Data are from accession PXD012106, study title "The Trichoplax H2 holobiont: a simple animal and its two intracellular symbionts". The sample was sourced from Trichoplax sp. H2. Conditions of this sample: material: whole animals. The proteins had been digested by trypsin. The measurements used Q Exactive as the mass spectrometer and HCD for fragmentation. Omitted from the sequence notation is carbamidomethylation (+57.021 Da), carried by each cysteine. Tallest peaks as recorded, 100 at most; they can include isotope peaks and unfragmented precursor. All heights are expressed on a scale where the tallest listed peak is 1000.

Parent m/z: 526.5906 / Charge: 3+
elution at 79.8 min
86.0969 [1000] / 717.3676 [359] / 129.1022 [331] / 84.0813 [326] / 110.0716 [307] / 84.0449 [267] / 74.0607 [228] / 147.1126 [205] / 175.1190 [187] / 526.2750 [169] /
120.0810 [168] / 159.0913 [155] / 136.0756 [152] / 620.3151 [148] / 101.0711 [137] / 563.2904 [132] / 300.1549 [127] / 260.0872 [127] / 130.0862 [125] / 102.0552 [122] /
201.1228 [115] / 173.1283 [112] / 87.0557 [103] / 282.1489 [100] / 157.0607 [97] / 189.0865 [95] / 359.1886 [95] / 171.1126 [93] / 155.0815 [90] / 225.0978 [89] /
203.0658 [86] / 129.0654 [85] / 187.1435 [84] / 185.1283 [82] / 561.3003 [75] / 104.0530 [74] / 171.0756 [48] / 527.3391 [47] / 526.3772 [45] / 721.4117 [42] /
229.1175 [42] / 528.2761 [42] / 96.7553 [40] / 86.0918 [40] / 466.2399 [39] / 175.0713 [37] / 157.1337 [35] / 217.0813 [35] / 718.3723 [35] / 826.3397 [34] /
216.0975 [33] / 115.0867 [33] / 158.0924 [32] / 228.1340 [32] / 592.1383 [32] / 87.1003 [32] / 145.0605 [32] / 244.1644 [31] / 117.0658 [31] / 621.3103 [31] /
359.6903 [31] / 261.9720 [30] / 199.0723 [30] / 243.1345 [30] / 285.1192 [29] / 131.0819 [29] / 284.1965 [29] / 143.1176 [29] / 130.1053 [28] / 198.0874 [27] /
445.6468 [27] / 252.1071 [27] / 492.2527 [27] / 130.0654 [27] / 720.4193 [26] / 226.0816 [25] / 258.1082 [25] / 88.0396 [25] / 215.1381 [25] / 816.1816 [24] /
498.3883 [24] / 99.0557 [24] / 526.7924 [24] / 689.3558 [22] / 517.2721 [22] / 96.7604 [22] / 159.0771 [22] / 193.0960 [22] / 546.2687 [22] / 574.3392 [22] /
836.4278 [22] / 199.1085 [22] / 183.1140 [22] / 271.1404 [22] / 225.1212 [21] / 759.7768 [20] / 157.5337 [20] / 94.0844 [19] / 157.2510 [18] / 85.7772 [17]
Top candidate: ISTSNEQTPGPGAYR
Estimated confidence: 90%
Also possible: none
Mods: none; Calculated monoisotopic mass: 1576.7481 Da; Error: +1.2 ppm; Explained intensity: 43%; Cleavages seen: 6 of 14; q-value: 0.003; Measured neutral mass: 1576.750 Da; Order not fixed by the main ion series: I1-S2, T3-T8, G12-Y14
Peak labels: 86.0969 L/I immonium, 717.3676 y7+, 84.0449 E-H2O immonium, 74.0607 T immonium, 175.1190 y1+, 136.0756 Y immonium, 620.3151 y6+, 101.0711 Q immonium, 563.2904 y5+, 102.0552 E immonium, 201.1228 b2+, 173.1283 a2+, 87.0557 N immonium, 282.1489 y5++, 359.1886 y7++, 466.2399 y4+, 718.3723 y7+ iso1, 158.0924 y1-NH3+, 87.1003 L/I immonium iso1, 359.6903 y7++ iso1, 546.2687 y5-NH3+, 183.1140 b2-H2O+